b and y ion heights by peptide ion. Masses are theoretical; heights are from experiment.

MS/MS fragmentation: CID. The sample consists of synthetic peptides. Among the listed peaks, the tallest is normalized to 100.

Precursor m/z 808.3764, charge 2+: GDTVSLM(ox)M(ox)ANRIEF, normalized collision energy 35
274.103 [1] <b3>
295.129 [4] <y2>
373.172 [2] <b4>
408.213 [4] <y3>
448.718 [1] <y7 2+>
460.204 [1] <b5>
522.236 [1] <y8 2+>
564.314 [9] <y4>
573.288 [2] <b6>
578.778 [1] <y9 2+>
604.774 [35] <b11 2+>
622.294 [2] <y10 2+>
661.316 [25] <b12 2+>
671.828 [2] <y11 2+>
678.357 [6] <y5>
720.323 [2] <b7>
722.352 [2] <y12 2+>
725.837 [100] <b13 2+>
749.394 [4] <y6>
867.359 [2] <b8>
896.429 [4] <y7>
938.396 [3] <b9>
1043.465 [7] <y8>
1052.439 [6] <b10>
1156.549 [3] <y9>
1208.540 [22] <b11>
1243.581 [12] <y10>
1321.624 [36] <b12>
1342.649 [1] <y11>
1450.667 [1] <b13>

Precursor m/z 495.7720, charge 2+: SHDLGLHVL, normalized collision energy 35
225.098 [12] <b2>
227.108 [1] <b4 2+>
231.170 [5] <y2>
241.160 [1] <y4 2+>
312.161 [1] <b6 2+>
326.213 [1] <y6 2+>
340.125 [5] <b3>
368.229 [4] <y3>
380.690 [47] <b7 2+>
430.225 [100] <b8 2+>
452.256 [8] <y8 2+>
453.209 [10] <b4>
481.313 [4] <y4>
510.231 [1] <b5>
538.335 [4] <y5>
623.315 [6] <b6>
651.419 [6] <y6>
760.374 [10] <b7>
766.446 [15] <y7>
859.442 [8] <b8>
903.505 [1] <y8>

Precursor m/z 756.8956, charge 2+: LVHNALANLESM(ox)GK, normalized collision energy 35
213.160 [1] <b2>
350.219 [10] <b3>
351.170 [2] <y3>
360.214 [1] <b7 2+>
397.689 [1] <y7 2+>
417.235 [1] <b8 2+>
433.208 [1] <y8 2+>
438.202 [9] <y4>
464.262 [6] <b4>
525.268 [1] <y10 2+>
535.299 [15] <b5>
538.298 [1] <b10 2+>
567.244 [7] <y5>
582.290 [1] <y11 2+>
648.383 [17] <b6>
650.819 [100] <y12 2+>
655.332 [1] <b12 2+>
680.328 [6] <y6>
683.843 [2] <b13 2+>
700.354 [7] <y13 2+>
719.420 [14] <b7>
794.371 [17] <y7>
833.463 [5] <b8>
865.408 [28] <y8>
946.547 [7] <b9>
978.492 [23] <y9>
1049.530 [17] <y10>
1075.589 [12] <b10>
1162.621 [3] <b11>
1163.573 [20] <y11>
1300.631 [3] <y12>
1309.657 [3] <b12>
1366.678 [2] <b13>

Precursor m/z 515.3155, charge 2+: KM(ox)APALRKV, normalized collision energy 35
222.617 [1] <b4 2+>
246.181 [4] <y2>
258.136 [2] <b5 2+>
258.187 [2] <y4 2+>
276.138 [9] <b2>
314.678 [1] <b6 2+>
342.232 [10] <y6 2+>
347.175 [9] <b3>
377.750 [5] <y7 2+>
392.729 [3] <b7 2+>
402.282 [8] <y3>
444.228 [1] <b4>
451.268 [100] <y8 2+>
456.776 [55] <b8 2+>
515.265 [1] <b5>
515.366 [1] <y4>
586.404 [3] <y5>
628.349 [2] <b6>
683.456 [76] <y6>
754.493 [65] <y7>
784.450 [8] <b7>
901.529 [37] <y8>
912.545 [1] <b8>

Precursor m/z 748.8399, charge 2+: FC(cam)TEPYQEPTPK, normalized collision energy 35
244.166 [3] <y2>
308.106 [16] <b2>
345.213 [1] <y3>
350.187 [1] <y6 2+>
409.154 [4] <b3>
442.266 [6] <y4>
480.245 [5] <y8 2+>
538.197 [14] <b4>
544.767 [1] <y9 2+>
571.309 [8] <y5>
595.290 [1] <y10 2+>
635.249 [2] <b5>
675.306 [6] <y11 2+>
699.367 [4] <y6>
798.313 [2] <b6>
862.430 [2] <y7>
926.371 [7] <b7>
959.483 [100] <y8>
1055.414 [8] <b8>
1088.526 [15] <y9>
1152.467 [1] <b9>
1189.573 [38] <y10>
1253.514 [6] <b10>
1349.604 [1] <y11>
1350.567 [1] <b11>

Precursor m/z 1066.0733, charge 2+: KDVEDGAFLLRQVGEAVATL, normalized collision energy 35
304.187 [1] <y3>
343.198 [2] <b3>
403.255 [1] <y4>
472.240 [2] <b4>
474.292 [3] <y5>
522.296 [1] <y10 2+>
587.267 [20] <b5>
603.335 [1] <y6>
622.835 [2] <b11 2+>
635.380 [1] <y12 2+>
644.289 [2] <b6>
660.356 [5] <y7>
686.865 [4] <b12 2+>
715.326 [5] <b7>
736.399 [5] <b13 2+>
744.433 [2] <y14 2+>
759.425 [3] <y8>
829.431 [17] <b15 2+>
830.457 [4] <y16 2+>
862.394 [9] <b8>
864.949 [30] <b16 2+>
887.483 [6] <y9>
894.978 [3] <y17 2+>
914.484 [66] <b17 2+>
944.512 [9] <y18 2+>
950.002 [95] <b18 2+>
975.478 [12] <b9>
1000.526 [100] <b19 2+>
1043.584 [20] <y10>
1088.562 [9] <b10>
1156.668 [12] <y11>
1244.663 [7] <b11>
1269.753 [10] <y12>
1372.722 [9] <b12>
1416.821 [8] <y13>
1471.790 [28] <b13>
1487.858 [3] <y14>
1528.812 [5] <b14>
1544.880 [35] <y15>
1657.854 [8] <b15>
1659.906 [6] <y16>
1728.891 [3] <b16>
1788.949 [2] <y17>
1827.960 [2] <b17>
1888.017 [2] <y18>
1898.997 [1] <b18>

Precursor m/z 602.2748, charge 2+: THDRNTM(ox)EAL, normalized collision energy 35
203.139 [1] <y2>
239.114 [5] <b2>
312.646 [1] <b5 2+>
332.182 [1] <y3>
354.141 [2] <b3>
363.170 [1] <b6 2+>
436.688 [4] <b7 2+>
479.217 [1] <y4>
483.221 [1] <y8 2+>
501.209 [38] <b8 2+>
510.242 [2] <b4>
536.727 [100] <b9 2+>
551.751 [4] <y9 2+>
580.265 [2] <y5>
624.285 [1] <b5>
694.308 [1] <y6>
725.333 [2] <b6>
850.409 [2] <y7>
872.368 [4] <b7>
965.436 [8] <y8>
1001.411 [1] <b8>
1072.448 [1] <b9>
1102.495 [1] <y9>

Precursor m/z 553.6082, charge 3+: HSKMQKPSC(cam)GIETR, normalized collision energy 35
175.119 [4] <y1>
177.100 [1] <b3 2+>
203.108 [1] <y3 2+>
225.098 [22] <b2>
242.620 [2] <b4 2+>
276.167 [77] <y2>
288.161 [2] <y5 2+>
353.193 [6] <b3>
368.176 [2] <y6 2+>
370.697 [21] <b6 2+>
405.209 [7] <y3>
411.692 [1] <y7 2+>
419.224 [5] <b7 2+>
460.219 [76] <y8 2+>
462.740 [4] <b8 2+>
484.234 [4] <b4>
518.293 [13] <y4>
524.266 [14] <y9 2+>
571.266 [9] <b10 2+>
575.315 [19] <y5>
588.296 [4] <y10 2+>
612.292 [14] <b5>
627.808 [8] <b11 2+>
653.816 [37] <y11 2+>
692.329 [100] <b12 2+>
717.863 [100] <y12 2+>
735.345 [20] <y6>
740.387 [22] <b6>
742.853 [6] <b13 2+>
761.379 [82] <y13 2+>
822.377 [16] <y7>
837.440 [1] <b7>
919.430 [62] <y8>
924.472 [1] <b8>
1047.525 [4] <y9>
1084.503 [1] <b9>
1141.524 [1] <b10>
1175.584 [1] <y10>
1306.624 [1] <y11>
1383.651 [1] <b12>

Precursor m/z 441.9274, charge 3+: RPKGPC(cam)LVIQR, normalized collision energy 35
127.584 [1] <b2 2+>
152.092 [1] <y2 2+>
175.119 [10] <y1>
220.142 [1] <b4 2+>
254.161 [37] <b2>
258.169 [7] <y4 2+>
268.669 [3] <b5 2+>
303.178 [25] <y2>
314.711 [1] <y5 2+>
348.684 [11] <b6 2+>
382.256 [28] <b3>
394.726 [2] <y6 2+>
405.226 [34] <b7 2+>
416.262 [100] <y3>
439.278 [1] <b4>
454.760 [17] <b8 2+>
471.763 [6] <y8 2+>
511.302 [10] <b9 2+>
515.330 [90] <y4>
535.811 [12] <y9 2+>
536.330 [12] <b5>
575.332 [28] <b10 2+>
584.337 [70] <y10 2+>
628.414 [45] <y5>
696.361 [3] <b6>
788.445 [8] <y6>
809.445 [5] <b7>
885.497 [1] <y7>
908.513 [3] <b8>
942.519 [3] <y8>
1021.598 [1] <b9>
1070.614 [1] <y9>
1167.667 [1] <y10>

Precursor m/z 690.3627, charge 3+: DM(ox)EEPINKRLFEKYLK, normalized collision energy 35
212.134 [1] <y3 2+>
260.197 [3] <y2>
263.070 [8] <b2>
276.181 [1] <y4 2+>
392.112 [6] <b3>
414.237 [1] <y6 2+>
423.260 [5] <y3>
470.779 [1] <y7 2+>
487.218 [1] <b8 2+>
521.155 [7] <b4>
548.829 [3] <y8 2+>
551.355 [6] <y4>
565.269 [3] <b9 2+>
612.877 [4] <y9 2+>
618.208 [3] <b5>
680.398 [3] <y5>
695.345 [1] <b11 2+>
726.440 [3] <y11 2+>
731.292 [3] <b6>
759.867 [4] <b12 2+>
774.967 [100] <y12 2+>
823.914 [11] <b13 2+>
827.466 [3] <y6>
839.488 [40] <y13 2+>
845.335 [3] <b7>
904.009 [87] <y14 2+>
905.446 [36] <b14 2+>
940.550 [5] <y7>
961.988 [47] <b15 2+>
973.430 [1] <b8>
977.527 [1] <y15 2+>
1096.651 [1] <y8>
1129.531 [1] <b9>
1224.746 [1] <y9>
1242.615 [1] <b10>
1338.789 [1] <y10>
1389.683 [1] <b11>
1518.726 [1] <b12>
1548.926 [1] <y12>
1646.821 [1] <b13>

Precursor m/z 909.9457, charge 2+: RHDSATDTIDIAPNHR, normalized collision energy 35
294.167 [3] <b2>
312.178 [2] <y2>
409.194 [20] <b3>
426.221 [1] <y3>
442.696 [1] <b8 2+>
468.257 [1] <y8 2+>
496.226 [1] <b4>
499.239 [1] <b9 2+>
523.274 [6] <y4>
556.752 [1] <b10 2+>
567.263 [1] <b5>
576.294 [1] <y10 2+>
594.311 [7] <y5>
613.294 [1] <b11 2+>
648.813 [1] <b12 2+>
662.336 [1] <y12 2+>
668.311 [1] <b6>
697.339 [1] <b13 2+>
705.852 [1] <y13 2+>
707.395 [100] <y6>
754.360 [1] <b14 2+>
763.366 [1] <y14 2+>
783.338 [64] <b7>
822.422 [8] <y7>
822.890 [8] <b15 2+>
831.895 [6] <y15 2+>
884.386 [2] <b8>
935.506 [2] <y8>
997.470 [3] <b9>
1036.553 [63] <y9>
1112.497 [91] <b10>
1151.580 [3] <y10>
1225.581 [7] <b11>
1252.628 [3] <y11>
1296.618 [11] <b12>
1323.665 [3] <y12>
1393.671 [4] <b13>
1410.697 [33] <y13>
1507.714 [4] <b14>
1525.724 [8] <y14>
1644.772 [11] <b15>
1662.783 [5] <y15>